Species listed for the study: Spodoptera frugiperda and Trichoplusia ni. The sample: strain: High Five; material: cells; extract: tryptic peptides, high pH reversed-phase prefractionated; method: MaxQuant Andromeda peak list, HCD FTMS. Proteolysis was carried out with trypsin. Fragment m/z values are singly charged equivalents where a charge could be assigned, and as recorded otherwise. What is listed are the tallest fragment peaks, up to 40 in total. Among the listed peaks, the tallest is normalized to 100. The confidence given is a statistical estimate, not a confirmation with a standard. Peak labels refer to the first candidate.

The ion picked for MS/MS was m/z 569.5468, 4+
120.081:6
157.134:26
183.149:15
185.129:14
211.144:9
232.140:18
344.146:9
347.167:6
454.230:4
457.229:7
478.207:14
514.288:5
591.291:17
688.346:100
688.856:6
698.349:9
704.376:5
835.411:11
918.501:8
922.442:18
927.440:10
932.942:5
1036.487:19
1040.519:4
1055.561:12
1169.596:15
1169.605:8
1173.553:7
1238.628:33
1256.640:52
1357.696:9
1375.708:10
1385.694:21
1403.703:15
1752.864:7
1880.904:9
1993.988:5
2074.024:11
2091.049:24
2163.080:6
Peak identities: 232.140 = y2, 347.167 = y3, 478.207 = y4, 591.291 = y5, 688.346 = y6, 835.411 = y7, 922.442 = y8, 1036.487 = y9, 1173.553 = y10, 1880.904 = y16, 1993.988 = y17, 2091.049 = y18, 185.129 = b2, 2074.024 = y18-NH3, 157.134 = a2, 183.149 = int PL-CO, 211.144 = int PL, 454.230 = int PLQD, 704.376 = int PLQDHI, 120.081 = immonium F
First choice: LAPLQDHITLHNSFPLMDGR (confidence 99%)
Molecular formula: C101H159N29O29S
Monoisotopic mass: 2274.1579 Da
Explained intensity: 57%
Bond coverage: 12 of 19
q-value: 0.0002
Source protein: Coiled-coil and C2 domain-containing protein 1-like isoform X1 (LOC113508184, A0A7E5X3I3)
Position in protein: 807-826
Protein's organism: Trichoplusia ni
Neutral mass: 2274.158 Da